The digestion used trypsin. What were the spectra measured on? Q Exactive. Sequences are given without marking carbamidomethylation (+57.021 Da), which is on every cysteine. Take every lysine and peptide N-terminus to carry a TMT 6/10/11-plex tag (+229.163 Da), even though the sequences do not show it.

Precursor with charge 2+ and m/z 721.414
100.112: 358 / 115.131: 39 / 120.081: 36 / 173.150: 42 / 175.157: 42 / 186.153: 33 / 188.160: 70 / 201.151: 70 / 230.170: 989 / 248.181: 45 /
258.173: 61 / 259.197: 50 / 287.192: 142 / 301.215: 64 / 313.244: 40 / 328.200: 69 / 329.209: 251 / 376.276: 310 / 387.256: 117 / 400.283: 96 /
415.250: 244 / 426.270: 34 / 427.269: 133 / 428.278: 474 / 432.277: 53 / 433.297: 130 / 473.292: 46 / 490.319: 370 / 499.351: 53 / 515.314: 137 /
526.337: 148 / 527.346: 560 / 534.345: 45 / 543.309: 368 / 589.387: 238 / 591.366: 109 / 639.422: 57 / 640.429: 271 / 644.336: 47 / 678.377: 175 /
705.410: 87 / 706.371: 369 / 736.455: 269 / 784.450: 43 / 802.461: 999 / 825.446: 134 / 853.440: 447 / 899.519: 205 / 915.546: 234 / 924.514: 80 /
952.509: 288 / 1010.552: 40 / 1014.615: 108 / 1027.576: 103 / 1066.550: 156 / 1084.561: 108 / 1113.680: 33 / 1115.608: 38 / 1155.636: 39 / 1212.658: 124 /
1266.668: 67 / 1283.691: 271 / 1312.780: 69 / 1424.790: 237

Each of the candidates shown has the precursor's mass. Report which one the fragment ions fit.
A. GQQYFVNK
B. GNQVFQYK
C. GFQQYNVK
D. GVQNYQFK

Pick A, GQQYFVNK. Looking at matched b and y ions, we get 14 for A, 4 for B, 6 for C and 4 for D.

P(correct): 99%
What each peak is: 376.276 is y_1 +K; 490.319 is y_2 +N; 589.387 is y_3 +V; 736.455 is y_4 +F; 899.519 is y_5 +Y; 1027.576 is y_6 +Q; 1155.636 is y_7 +Q; 287.192 is b_1 +G; 415.250 is b_2 +Q; 543.309 is b_3 +Q; 706.371 is b_4 +Y; 853.440 is b_5 +F; 952.509 is b_6 +V; 1066.550 is b_7 +N; 473.292 is y_2-NH3; 1010.552 is y_6-NH3; 259.197 is a_1; 387.256 is a_2; 515.314 is a_3; 678.377 is a_4; 825.446 is a_5; 924.514 is a_6; 120.081 is Imm-F; 230.170 is tag ion